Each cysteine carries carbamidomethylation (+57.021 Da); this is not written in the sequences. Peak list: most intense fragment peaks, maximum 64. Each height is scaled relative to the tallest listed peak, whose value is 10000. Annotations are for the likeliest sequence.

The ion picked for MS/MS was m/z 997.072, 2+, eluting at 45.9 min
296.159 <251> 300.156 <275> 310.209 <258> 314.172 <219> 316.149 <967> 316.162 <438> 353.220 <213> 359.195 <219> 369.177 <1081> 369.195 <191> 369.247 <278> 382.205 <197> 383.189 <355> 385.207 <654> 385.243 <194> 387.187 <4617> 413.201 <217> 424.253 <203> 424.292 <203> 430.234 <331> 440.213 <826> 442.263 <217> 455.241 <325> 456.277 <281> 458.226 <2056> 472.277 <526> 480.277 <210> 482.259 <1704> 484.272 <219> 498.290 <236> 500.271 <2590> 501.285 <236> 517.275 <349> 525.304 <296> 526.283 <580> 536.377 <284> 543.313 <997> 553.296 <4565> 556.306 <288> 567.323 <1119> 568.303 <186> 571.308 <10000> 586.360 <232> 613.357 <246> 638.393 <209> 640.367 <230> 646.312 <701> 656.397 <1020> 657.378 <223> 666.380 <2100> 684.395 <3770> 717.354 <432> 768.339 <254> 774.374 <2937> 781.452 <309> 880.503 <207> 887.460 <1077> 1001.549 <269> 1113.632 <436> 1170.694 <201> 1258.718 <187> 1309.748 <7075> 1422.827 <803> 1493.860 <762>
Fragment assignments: y4 517.275, y5 +E 646.312, y6 +A 717.354, y7 +G 774.374, y8 +L 887.460, y10 +II 1113.632, y12 +PV 1309.748, y13 +I 1422.827, y14 +A 1493.860, b3 +SVE 316.149, b4 +A 387.187, b5 +I 500.271, b6 +A 571.308, b7 +I 684.395, b8 +P 781.452, b9 +V 880.503, b4-H2O 369.177, b5-H2O 482.259, b6-H2O 553.296, b7-H2O 666.380, a4 359.195, a5 472.277, a6 543.313, a7 656.397, int. EAI-H2O 296.159, int. VEA 300.156, int. EAI 314.172, int. AIAI 369.247, int. EAIA 385.207, int. PVIIL 536.377
Top hit: SVEAIAIPVIILGAELDNR
How sure: 99%
Chemical formula: C89H153N23O28
Calculated monoisotopic mass: 1992.1255 Da
Matched intensity: 81%
Bond coverage: 12 of 18
Source protein: Lysophospholipase L2 (CCNA_02336, A0A0H3CAE8)
Protein's organism: Caulobacter vibrioides
Observed mass: 1992.129 Da
Order not shown by the fragments: S1-E3, L16-R19

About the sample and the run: Sample source (organism): Caulobacter vibrioides NA1000. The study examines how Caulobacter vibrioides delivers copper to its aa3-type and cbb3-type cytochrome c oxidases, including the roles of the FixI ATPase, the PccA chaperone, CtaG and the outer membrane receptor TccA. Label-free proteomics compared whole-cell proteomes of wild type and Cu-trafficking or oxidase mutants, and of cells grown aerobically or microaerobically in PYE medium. Conditions of this sample: strain: NA1000; material: whole cells. The proteins were cleaved with trypsin. Spectrometer: timsTOF Pro.